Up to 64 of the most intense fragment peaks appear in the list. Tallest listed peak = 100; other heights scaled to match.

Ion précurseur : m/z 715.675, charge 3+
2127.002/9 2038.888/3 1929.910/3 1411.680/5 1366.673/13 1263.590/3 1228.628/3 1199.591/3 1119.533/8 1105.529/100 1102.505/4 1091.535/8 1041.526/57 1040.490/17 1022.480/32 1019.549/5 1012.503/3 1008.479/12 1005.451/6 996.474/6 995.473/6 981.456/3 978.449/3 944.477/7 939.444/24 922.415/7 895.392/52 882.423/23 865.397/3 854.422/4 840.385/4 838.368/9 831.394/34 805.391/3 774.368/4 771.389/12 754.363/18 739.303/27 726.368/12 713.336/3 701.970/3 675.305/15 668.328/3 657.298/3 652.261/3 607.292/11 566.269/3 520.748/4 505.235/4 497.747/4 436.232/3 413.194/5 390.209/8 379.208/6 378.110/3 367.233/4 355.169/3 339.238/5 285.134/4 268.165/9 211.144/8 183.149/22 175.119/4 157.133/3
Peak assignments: y_1 +R at 175.119 | y_3 +NT at 390.209 | y_4 +D at 505.235 | y_6 +SM[Oxidation] at 739.303 | y_7 +V at 838.368 | y_8 +G at 895.392 | y_9 +I at 1008.479 | y_10 +P at 1105.529 | y_12 +GT at 1263.590 | b_3 +AIH[Carbamidomethyl] at 379.208 | b_4 +G at 436.232 | b_6 +GN at 607.292 | b_7 +F at 754.363 | b_8 +Q at 882.423 | b_9 +G at 939.444 | b_10 +T at 1040.490 | b_10^2 at 520.748 | y_6-64 at 675.305 | y_7-64 at 774.368 | y_8-64 at 831.394 | y_9-64 at 944.477 | y_10-64 at 1041.526 | b_8-17 at 865.397 | b_9-17 at 922.415 | b_10-18 at 1022.480 | b_11-18 at 1119.533 | a_2 at 157.133 | a_7 at 726.368 | a_8 at 854.422 | internal-PI-28 at 183.149 | internal-PI at 211.144 | internal-PIG at 268.165 | internal-PIGV at 367.233
Putative peptide: AIH[Carbamidomethyl]GGNFQGTPIGVSM[Oxidation]DNTR, 45%; alternatively [Carbamidomethyl]-AIHGGNFQGTPIGVSM[Oxidation]DNTR, 25%

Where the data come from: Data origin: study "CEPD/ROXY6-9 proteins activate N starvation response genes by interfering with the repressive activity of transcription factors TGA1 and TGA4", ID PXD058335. Sample origin: Arabidopsis thaliana. Sample conditions: strain: Col-0; material: root; treatment: biotin 150 µM, 1 h; extract: streptavidin pull-down of biotinylated proteins. The protease here was trypsin. Source instrument: Q Exactive HF. Processing: isotope clusters collapsed and converted to charge 1; other peaks left as measured.